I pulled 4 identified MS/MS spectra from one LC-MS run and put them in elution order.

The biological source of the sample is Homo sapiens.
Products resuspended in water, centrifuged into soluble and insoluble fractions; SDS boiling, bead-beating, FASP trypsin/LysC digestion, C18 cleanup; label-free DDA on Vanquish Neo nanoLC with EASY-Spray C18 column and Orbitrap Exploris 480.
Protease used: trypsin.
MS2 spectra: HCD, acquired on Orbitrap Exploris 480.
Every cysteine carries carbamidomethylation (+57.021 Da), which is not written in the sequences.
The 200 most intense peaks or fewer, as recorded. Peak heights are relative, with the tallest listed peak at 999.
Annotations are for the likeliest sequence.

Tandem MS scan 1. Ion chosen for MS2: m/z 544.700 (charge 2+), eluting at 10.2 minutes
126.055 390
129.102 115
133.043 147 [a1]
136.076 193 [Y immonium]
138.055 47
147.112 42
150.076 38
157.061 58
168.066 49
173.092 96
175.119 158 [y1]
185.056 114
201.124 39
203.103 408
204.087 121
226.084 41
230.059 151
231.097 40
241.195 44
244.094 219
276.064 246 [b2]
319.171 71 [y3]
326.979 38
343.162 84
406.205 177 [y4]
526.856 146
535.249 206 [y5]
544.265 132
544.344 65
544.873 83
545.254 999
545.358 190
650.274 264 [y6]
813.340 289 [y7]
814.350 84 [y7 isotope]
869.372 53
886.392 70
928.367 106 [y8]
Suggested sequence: CDYDESSGR
Chance of being right: 0.99
Backbone bonds with an ion: 7 of 8
Order taken from the database: S7-G8

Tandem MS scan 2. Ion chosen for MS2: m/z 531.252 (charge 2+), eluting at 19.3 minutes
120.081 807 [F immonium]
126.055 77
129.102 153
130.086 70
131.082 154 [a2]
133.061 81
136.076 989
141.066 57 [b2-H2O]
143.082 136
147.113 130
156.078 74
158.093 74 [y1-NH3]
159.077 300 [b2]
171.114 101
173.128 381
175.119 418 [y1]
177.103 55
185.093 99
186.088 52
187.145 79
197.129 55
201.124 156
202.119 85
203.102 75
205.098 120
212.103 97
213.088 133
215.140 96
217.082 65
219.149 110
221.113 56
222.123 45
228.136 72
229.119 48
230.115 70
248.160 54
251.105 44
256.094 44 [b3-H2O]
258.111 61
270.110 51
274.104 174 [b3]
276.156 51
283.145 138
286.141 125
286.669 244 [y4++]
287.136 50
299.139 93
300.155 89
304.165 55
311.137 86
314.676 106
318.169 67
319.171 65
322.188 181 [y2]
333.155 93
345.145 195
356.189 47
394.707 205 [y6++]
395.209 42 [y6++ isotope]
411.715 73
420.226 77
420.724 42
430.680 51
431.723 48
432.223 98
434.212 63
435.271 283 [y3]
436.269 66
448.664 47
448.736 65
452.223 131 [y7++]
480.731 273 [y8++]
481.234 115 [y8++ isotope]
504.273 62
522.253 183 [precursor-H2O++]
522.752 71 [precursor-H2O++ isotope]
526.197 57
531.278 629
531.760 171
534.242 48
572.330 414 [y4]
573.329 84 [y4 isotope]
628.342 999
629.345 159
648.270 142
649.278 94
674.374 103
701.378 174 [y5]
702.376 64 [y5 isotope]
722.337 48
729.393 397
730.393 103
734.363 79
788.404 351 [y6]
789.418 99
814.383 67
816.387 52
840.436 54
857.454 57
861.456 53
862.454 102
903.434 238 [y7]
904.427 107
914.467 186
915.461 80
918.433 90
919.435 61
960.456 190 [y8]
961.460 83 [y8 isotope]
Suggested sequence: TGDSEHLFR
Chance of being right: 0.99
Backbone bonds with an ion: 8 of 8
Order taken from the database: none

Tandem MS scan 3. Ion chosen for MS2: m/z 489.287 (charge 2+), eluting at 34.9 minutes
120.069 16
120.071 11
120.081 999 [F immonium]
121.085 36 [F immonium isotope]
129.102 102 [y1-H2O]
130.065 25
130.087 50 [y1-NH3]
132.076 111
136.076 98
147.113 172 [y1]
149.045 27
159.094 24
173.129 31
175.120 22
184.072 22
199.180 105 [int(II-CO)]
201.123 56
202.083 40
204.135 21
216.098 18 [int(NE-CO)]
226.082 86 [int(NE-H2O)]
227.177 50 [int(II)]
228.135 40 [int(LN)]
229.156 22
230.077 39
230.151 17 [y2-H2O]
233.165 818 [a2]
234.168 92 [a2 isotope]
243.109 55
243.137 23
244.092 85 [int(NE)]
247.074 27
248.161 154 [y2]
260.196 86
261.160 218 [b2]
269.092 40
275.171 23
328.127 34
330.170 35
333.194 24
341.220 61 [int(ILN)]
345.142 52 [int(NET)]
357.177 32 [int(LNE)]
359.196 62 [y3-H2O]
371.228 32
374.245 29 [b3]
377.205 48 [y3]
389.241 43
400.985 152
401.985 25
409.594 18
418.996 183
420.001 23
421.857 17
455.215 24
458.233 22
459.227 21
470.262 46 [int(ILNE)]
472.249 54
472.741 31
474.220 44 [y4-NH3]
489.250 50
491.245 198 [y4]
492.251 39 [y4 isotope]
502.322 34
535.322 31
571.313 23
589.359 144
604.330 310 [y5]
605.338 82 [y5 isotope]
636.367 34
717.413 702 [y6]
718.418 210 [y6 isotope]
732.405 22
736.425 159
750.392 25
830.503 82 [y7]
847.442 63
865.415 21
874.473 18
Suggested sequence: FIILNETK
Chance of being right: 0.99
Backbone bonds with an ion: 7 of 7
Order taken from the database: none

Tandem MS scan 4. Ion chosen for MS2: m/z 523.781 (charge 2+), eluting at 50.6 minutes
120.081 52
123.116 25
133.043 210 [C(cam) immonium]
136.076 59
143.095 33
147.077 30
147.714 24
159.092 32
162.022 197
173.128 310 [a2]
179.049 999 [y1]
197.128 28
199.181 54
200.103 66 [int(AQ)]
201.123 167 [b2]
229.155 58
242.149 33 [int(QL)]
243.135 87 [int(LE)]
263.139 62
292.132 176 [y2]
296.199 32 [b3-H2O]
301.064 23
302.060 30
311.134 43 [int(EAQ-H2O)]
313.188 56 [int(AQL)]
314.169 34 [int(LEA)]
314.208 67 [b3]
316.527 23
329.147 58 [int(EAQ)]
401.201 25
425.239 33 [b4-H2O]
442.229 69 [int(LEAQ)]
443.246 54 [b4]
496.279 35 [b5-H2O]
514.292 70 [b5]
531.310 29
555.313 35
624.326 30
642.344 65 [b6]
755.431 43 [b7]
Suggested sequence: SLLEAQLLC
Chance of being right: 0.99
Backbone bonds with an ion: 7 of 8
Order taken from the database: S1-L2